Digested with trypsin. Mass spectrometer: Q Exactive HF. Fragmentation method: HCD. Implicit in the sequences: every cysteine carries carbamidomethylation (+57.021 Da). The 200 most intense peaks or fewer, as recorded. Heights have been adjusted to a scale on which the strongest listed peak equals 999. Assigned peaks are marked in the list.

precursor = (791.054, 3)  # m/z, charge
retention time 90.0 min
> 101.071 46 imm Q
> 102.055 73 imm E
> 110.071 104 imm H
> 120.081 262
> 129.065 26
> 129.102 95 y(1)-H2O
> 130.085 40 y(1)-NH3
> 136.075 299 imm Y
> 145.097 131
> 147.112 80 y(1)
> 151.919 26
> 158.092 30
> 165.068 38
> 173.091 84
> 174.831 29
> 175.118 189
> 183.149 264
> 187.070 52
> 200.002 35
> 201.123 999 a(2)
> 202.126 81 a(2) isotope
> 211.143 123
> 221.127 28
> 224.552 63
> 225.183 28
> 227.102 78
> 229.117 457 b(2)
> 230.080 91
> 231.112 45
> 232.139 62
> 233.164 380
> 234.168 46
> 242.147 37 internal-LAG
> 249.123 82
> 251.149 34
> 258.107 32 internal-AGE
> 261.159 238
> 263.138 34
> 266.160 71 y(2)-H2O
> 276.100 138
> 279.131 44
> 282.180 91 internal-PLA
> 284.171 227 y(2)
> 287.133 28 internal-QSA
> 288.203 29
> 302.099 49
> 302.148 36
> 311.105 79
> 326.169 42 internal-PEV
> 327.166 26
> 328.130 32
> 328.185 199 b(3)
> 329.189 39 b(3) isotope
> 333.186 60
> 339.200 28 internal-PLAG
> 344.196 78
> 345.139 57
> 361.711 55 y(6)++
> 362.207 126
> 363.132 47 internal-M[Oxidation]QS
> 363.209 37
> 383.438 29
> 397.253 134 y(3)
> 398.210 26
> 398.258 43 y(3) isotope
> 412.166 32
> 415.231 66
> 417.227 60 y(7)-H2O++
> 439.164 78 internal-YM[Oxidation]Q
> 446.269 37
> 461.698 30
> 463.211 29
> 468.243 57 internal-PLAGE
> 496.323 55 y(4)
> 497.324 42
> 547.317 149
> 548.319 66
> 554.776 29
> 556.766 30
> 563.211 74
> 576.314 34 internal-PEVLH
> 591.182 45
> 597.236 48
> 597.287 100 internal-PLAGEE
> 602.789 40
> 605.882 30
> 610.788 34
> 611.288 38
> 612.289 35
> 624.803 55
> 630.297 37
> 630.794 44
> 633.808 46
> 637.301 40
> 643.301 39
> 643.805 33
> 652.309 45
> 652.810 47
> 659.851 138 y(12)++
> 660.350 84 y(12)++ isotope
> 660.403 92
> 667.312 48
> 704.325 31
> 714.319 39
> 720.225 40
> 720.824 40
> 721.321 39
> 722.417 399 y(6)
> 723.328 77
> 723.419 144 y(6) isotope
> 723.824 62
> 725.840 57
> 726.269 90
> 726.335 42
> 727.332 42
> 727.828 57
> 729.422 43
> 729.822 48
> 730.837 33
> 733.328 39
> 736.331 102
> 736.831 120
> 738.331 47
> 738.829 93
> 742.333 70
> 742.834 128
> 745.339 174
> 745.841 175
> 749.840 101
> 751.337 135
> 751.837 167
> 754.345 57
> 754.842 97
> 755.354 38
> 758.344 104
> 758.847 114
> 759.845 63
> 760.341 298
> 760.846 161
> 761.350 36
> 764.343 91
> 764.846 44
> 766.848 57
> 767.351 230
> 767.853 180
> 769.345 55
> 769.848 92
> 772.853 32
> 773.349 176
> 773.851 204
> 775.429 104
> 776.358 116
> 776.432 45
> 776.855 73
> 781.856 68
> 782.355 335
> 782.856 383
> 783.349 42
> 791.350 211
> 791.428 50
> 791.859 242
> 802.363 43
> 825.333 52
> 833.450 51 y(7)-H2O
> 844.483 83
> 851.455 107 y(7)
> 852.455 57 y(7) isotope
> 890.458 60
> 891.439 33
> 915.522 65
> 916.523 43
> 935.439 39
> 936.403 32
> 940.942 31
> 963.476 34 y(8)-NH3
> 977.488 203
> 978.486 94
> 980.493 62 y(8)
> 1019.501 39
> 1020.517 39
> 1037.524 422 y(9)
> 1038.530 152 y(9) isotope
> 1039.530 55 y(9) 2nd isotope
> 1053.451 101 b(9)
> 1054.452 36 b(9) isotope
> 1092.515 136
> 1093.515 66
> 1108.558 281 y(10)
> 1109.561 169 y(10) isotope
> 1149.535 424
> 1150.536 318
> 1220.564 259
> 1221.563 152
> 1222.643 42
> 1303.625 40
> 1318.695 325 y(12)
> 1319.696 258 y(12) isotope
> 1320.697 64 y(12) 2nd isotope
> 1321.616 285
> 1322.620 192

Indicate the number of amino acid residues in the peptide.
It has 21 residues.

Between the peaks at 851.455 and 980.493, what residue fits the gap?
Gap of 129.038 observed, consistent with residue mass 129.043 for glutamate (E).

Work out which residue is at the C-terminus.
Lysine (K)

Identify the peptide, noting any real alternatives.
DIVYM[Oxidation]QSAEPLAGEEPEVLHK - almost certain

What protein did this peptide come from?
Probable glutamyl endopeptidase, chloroplastic (GEP, Q8VZF3, Arabidopsis thaliana), residues 446 to 466; it is shared, with other genes numbering 4.

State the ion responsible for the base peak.
m/z 201.123 is a(2): the first 2 residues (DI), charge 1+, minus CO.

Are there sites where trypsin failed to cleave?
No missed cleavages.

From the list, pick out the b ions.
b2, b3 and b9.